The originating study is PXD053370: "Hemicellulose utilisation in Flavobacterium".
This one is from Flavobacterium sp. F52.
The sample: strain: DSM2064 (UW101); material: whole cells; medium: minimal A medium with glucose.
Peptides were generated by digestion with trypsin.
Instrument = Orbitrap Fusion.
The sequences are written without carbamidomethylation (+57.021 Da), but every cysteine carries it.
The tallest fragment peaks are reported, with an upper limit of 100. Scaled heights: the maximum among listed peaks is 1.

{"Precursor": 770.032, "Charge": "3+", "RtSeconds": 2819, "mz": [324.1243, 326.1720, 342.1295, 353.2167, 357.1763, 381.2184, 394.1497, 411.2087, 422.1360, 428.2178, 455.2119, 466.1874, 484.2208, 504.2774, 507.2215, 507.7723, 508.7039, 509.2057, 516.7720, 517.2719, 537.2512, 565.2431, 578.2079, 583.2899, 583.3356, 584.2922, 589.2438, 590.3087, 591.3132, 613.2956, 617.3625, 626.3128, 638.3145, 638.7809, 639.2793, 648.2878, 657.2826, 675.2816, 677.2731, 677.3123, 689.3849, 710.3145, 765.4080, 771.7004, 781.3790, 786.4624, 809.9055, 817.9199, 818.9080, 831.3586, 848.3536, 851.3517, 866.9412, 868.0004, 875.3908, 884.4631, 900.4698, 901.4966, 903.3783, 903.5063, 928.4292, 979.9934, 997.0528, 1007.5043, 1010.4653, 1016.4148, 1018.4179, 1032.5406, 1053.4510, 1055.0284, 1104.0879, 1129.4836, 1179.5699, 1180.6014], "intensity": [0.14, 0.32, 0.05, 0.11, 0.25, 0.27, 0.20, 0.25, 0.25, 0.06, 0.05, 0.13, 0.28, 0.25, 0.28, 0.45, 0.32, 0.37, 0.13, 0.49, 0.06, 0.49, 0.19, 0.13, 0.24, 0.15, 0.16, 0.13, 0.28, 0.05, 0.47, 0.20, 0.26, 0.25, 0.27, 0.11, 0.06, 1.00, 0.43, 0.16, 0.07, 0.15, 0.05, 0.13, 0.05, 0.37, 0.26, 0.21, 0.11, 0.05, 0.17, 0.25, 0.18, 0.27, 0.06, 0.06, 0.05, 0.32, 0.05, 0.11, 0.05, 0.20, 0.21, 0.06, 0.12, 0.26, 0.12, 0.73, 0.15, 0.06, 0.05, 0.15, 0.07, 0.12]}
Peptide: MAM[Oxidation]PEVPEDIFMDGLNELLK
ID confidence: 0.55
Other contenders: M[Oxidation]AMPEVPEDIFMDGLNELLK - 0.35
Neutral mass: 2307.074 Da
Ion assignments for the leading candidate: {"int(PEV)": 326.1720, "int(PED)": 342.1295, "int(LNE)": 357.1763, "int(EVPE)": 455.2119, "y9-H2O++": 507.7723, "y9++": 516.7720, "y10++": 590.3087, "b6-H2O": 657.2826, "b6": 675.2816, "y7": 786.4624, "y15++": 866.9412, "y8-NH3": 884.4631, "y8": 901.4966, "y17++": 979.9934, "b9": 1016.4148, "y9": 1032.5406, "b10": 1129.4836}